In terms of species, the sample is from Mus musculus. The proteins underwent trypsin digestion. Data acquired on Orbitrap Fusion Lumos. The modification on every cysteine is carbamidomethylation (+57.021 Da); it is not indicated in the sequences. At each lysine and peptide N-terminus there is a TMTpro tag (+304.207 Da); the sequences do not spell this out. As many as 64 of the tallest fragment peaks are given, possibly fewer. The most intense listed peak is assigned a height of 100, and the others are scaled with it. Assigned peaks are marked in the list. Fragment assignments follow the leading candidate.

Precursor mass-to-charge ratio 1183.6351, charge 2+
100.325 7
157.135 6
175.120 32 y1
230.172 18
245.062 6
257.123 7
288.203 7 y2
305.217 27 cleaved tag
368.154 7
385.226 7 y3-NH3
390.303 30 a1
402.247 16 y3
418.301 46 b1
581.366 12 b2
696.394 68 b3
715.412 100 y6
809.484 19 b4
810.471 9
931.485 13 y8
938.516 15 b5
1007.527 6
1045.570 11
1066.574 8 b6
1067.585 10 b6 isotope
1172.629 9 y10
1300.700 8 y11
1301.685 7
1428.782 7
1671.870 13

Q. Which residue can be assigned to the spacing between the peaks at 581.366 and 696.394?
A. For a gap of 115.028, the match is aspartate (D), with residue mass 115.027.

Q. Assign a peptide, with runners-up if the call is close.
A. LYDIEQQQITDALENIR (confidence 0.99)